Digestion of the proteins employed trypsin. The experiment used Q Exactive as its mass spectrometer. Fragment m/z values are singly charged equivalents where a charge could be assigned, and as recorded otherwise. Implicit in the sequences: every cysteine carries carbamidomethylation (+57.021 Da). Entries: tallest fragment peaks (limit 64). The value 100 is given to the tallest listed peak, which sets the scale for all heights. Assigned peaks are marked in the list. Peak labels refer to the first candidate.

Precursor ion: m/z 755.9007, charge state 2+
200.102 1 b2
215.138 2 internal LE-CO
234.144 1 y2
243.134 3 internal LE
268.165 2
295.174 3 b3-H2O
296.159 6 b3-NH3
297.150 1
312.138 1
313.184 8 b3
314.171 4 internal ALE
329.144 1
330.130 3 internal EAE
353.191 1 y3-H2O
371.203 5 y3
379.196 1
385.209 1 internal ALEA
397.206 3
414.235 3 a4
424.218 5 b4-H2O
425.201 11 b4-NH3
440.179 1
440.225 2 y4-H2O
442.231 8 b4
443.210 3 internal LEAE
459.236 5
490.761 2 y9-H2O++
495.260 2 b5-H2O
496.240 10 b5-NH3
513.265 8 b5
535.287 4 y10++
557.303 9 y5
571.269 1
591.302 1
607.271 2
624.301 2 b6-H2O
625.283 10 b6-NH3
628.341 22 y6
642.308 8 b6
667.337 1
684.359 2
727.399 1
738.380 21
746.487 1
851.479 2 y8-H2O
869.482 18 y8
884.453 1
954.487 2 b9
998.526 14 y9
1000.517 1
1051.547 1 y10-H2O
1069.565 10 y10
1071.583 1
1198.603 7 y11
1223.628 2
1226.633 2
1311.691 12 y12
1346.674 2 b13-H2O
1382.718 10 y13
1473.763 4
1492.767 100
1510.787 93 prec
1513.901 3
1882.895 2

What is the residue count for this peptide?
14 residues in total.

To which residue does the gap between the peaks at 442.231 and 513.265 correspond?
It works out to 71.034, which fits alanine (A) (residue mass 71.037).

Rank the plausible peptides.
QALEAELQAVSHSK
Confidence in the match: 99%
Other candidates: none found

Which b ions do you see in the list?
b2, b3, b4, b5, b6 and b9.